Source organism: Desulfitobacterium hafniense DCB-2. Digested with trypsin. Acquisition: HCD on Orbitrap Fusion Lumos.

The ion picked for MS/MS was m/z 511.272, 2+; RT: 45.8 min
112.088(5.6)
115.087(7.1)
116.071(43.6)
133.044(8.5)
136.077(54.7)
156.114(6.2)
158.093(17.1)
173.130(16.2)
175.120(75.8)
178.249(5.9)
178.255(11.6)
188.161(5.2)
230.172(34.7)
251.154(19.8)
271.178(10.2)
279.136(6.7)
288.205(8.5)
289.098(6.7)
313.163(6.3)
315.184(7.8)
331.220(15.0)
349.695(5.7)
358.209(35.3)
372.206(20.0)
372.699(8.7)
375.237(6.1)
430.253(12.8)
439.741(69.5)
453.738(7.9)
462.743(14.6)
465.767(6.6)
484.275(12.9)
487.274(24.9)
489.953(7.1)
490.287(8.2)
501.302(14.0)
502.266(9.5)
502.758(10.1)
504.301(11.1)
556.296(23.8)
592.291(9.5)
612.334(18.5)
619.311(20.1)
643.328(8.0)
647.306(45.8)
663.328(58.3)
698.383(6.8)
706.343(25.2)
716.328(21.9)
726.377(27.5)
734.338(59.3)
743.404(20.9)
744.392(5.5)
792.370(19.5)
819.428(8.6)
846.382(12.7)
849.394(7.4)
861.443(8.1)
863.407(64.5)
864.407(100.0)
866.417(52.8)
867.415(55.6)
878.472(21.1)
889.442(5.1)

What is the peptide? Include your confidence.
[TMT6plex]-EAGC[Carbamidomethyl]SIR
Estimated confidence: very strong, 99%

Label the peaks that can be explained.
* 175.120 = y1
* 734.338 = b5
* 663.328 = y6
* 647.306 = b4
* 358.209 = y3-NH3
* 230.172 = cleaved tag
* 706.343 = a5
* 487.274 = b3
* 716.328 = b5-H2O
* 619.311 = a4
* 158.093 = y1-NH3
* 331.220 = a1
* 430.253 = b2
* 271.178 = y2-NH3
* 502.758 = prec-NH3^2
* 592.291 = y5
* 502.266 = prec-H2O^2
* 133.044 = immonium C(cam)
* 288.205 = y2
* 289.098 = int AGC[Carbamidomethyl]
* 375.237 = y3
* 112.088 = immonium R-NH3

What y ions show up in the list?
y1, y2, y3, y5 and y6.